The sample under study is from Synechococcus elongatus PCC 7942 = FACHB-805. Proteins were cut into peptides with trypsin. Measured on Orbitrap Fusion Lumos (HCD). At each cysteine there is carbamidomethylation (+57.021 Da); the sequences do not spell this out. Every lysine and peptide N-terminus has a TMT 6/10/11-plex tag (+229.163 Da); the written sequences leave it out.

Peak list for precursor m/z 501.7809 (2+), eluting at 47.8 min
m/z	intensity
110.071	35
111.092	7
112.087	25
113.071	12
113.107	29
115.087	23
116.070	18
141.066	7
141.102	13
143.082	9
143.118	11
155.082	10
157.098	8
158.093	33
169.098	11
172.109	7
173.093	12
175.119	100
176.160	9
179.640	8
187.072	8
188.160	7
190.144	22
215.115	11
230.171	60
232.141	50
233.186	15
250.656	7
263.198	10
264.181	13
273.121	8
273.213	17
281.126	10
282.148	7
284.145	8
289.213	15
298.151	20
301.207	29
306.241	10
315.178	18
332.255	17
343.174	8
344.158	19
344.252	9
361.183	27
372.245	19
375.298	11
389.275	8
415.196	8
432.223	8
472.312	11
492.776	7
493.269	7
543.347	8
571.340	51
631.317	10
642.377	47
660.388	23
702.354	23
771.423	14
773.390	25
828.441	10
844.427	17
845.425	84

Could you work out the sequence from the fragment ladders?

With a charge of 2+, the precursor at m/z 501.7809 amounts to 1001.547 Da as a neutral molecule.

y fragments, read from the C-terminus, starting with one water and one proton (19.018):
y1 175.119: +156.101 = R
y2 232.141: +57.022 = G
y3 361.183: +129.042 = maybe E
y4 432.223: +71.040 = A
y6 631.317: +199.094 = a gap, perhaps A + Q
y7 702.354: +71.037 = A
Step from the final y ion to the whole peptide (MH+): 300.20 = A with the terminal +229.16

b ladder, starting at 1.007 for a proton, read from the N-terminus:
b1 301.207: +300.200 = A with the terminal +229.16
b2 372.245: +71.038 = A
b4 571.340: +199.095 = a gap, perhaps A + Q
b5 642.377: +71.037 = A
b6 771.423: +129.046 = maybe E
b7 828.441: +57.018 = G
Remainder from the last b ion to MH+ minus water: 156.10 = R

Together the steps give AA[199.095 Da]A[129.046 Da]GR, with each open stretch written as its mass.

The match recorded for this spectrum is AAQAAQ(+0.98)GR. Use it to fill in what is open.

199.095 Da is QA, whose residues add up to 199.096.
129.046 Da is Q(+0.98), whose residues add up to 129.043.
Whole peptide: calculated 1001.546 Da, measured 1001.547.

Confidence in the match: 99%
Peak labels:
- y1, 175.119
- whole tag, 230.171
- b4, 571.340
- y2, 232.141
- b5, 642.377
- y1-NH3, 158.093
- b1, 301.207
- y3, 361.183
- immonium R-NH3, 112.087
- y7, 702.354
- internal AA-CO, 115.087
- b2, 372.245
- y3-NH3, 344.158
- a1, 273.213
- b6, 771.423
- a3, 472.312
- y2-NH3, 215.115
- y6, 631.317
- b7, 828.441
- internal AA, 143.082
- a2, 344.252
- a4, 543.347
- y4, 432.223
- y4-NH3, 415.196
- internal Q(+0.98)G, 187.072
- y3-H2O, 343.174
- p-H2O^2, 492.776
- p-NH3^2, 493.269